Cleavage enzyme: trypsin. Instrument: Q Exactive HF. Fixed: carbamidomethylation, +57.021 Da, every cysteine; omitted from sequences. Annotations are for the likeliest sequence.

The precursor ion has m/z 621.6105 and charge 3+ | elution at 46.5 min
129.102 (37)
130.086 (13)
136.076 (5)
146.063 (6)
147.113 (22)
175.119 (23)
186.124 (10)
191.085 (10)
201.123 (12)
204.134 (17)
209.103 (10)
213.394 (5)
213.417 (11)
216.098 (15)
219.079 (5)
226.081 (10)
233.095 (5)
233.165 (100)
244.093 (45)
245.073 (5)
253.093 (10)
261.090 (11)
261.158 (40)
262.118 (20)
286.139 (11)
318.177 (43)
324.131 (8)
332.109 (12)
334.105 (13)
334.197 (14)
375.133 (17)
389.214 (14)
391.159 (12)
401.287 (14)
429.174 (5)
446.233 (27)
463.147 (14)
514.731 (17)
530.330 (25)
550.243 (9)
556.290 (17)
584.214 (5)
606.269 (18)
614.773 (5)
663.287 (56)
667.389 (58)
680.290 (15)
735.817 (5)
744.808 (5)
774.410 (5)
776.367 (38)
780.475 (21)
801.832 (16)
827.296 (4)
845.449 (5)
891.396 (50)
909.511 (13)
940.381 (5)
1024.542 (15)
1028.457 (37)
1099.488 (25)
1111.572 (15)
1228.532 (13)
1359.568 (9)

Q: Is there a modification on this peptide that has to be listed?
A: No modification to report.

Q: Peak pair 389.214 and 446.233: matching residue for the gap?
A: Measured gap 57.019 versus residue mass 57.021: a match to glycine (G).

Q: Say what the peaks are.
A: a2+ = 233.165; y8+ = 663.287; y10+ = 891.396; int(NE) = 244.093; y4+ = 318.177; b2+ = 261.158; y9+ = 776.367; y11+ = 1028.457; y1-H2O+ = 129.102; y6+ = 446.233; y12+ = 1099.488; y1+ = 147.113; int(FN) = 262.118; y7+ = 606.269; y2+ = 204.134; y11++ = 514.731; int(NEM) = 375.133; b15++ = 801.832; y14++ = 680.290; int(NE-CO) = 216.098; y5+ = 389.214; y13+ = 1228.532; y1-NH3+ = 130.086; int(FNE) = 391.159; int(EM) = 261.090; int(DLG) = 286.139; int(NE-H2O) = 226.081; y2-H2O+ = 186.124; int(HD) = 253.093; int(AH) = 209.103; y14+ = 1359.568; y12++ = 550.243; int(AHD) = 324.131; y13++ = 614.773; int(EM-CO) = 233.095; y15++ = 744.808; y15-H2O++ = 735.817

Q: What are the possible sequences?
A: IFNEMEAHDLGCGAGGGK
Assignment confidence: 99%

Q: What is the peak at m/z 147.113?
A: m/z 147.113: y1+, the last residue (K), charge 1+.

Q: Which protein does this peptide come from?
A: NTR domain-containing protein (DPMN_187031, A0A9D4DN93), residues 387 to 404; number of other genes with the same peptide: 2.